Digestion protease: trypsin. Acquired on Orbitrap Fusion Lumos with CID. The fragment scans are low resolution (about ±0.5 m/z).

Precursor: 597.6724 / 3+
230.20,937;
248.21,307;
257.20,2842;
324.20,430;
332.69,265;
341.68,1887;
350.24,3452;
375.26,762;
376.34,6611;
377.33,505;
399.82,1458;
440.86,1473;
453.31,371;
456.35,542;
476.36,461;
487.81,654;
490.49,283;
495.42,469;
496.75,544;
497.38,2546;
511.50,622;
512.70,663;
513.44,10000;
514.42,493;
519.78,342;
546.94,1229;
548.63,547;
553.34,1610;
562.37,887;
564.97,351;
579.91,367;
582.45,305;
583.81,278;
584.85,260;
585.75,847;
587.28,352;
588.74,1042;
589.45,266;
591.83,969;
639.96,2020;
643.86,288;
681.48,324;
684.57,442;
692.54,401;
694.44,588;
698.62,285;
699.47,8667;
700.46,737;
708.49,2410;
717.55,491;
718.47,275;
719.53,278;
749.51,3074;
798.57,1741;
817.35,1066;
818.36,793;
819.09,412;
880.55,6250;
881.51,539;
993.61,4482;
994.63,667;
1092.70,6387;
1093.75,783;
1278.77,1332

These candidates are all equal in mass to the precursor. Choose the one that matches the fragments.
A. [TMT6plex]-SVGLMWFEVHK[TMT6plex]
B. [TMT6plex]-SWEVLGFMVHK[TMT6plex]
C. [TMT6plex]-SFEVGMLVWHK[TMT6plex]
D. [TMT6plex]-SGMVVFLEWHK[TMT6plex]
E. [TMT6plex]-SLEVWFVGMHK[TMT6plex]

Answer: C

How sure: 99%
Marked peaks:
513.44,y2
699.47,y3
376.34,y1
1092.70,b8
880.55,b6
993.61,b7
350.24,y3²⁺
749.51,b5
257.20,y2²⁺
497.38,b7²⁺
708.49,b10²⁺
639.96,b9²⁺
798.57,y4
440.86,b6²⁺
399.82,y4²⁺
1278.77,b9
546.94,b8²⁺
591.83,precursor-H2O³⁺
1093.75,b8 isotope
375.26,b5²⁺
700.46,y3 isotope
994.63,b7 isotope
456.35,y5²⁺
881.51,b6 isotope
377.33,y1 isotope
514.42,y2 isotope
495.42,y2-H2O
692.54,b4
681.48,y3-H2O